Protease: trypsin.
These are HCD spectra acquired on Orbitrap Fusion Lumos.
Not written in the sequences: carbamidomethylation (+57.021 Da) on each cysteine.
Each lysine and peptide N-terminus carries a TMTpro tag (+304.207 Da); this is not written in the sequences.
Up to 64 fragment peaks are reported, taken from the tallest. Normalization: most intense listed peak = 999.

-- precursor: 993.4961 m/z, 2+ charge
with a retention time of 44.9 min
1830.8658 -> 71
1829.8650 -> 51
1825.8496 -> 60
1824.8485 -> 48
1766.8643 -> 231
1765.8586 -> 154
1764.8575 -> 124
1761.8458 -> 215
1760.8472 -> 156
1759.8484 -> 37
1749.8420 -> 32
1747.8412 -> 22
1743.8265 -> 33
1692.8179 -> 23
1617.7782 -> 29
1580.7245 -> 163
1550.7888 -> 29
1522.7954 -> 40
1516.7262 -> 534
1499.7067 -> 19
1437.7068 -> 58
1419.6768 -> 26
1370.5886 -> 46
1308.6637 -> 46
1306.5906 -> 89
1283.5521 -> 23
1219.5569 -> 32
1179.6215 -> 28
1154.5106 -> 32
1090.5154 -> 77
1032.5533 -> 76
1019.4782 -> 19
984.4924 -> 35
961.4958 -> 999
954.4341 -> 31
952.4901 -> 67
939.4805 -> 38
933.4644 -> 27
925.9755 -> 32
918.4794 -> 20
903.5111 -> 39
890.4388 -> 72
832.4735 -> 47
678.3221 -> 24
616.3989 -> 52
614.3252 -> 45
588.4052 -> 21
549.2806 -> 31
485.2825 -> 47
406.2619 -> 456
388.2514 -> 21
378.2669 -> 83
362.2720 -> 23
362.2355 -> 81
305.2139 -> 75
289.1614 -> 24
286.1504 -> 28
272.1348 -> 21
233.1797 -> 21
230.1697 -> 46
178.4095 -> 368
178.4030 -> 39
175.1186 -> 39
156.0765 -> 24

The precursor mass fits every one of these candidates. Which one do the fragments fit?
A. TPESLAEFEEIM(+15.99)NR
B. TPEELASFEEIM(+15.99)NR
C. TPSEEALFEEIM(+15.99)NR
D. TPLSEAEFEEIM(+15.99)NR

TPLSEAEFEEIM(+15.99)NR (D). In terms of matched b and y ions, the counts are 15 for A, 12 for B, 12 for C and 18 for D.

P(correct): 0.99
Peak labels:
961.4958: precursor-CH4SO^2+
1516.7262: y(13)-CH4SO
406.2619: b(1)
1580.7245: y(13)
1306.5906: y(11)-CH4SO
378.2669: a(1)
1090.5154: y(9)-CH4SO
1032.5533: b(7)
305.2139: whole tag
890.4388: y(7)-CH4SO
1437.7068: b(10)
616.3989: b(3)
485.2825: y(4)-CH4SO
832.4735: b(5)
1308.6637: b(9)
1370.5886: y(11)
614.3252: y(5)-CH4SO
1522.7954: a(11)
175.1186: y(1)
903.5111: b(6)
984.4924: precursor-H2O^2+
1219.5569: y(10)-CH4SO
1154.5106: y(9)
549.2806: y(4)
954.4341: y(7)
1550.7888: b(11)
1179.6215: b(8)
1419.6768: y(12)-CH4SO
289.1614: y(2)
678.3221: y(5)
1283.5521: y(10)
588.4052: a(3)
272.1348: y(2)-NH3
1019.4782: y(8)-CH4SO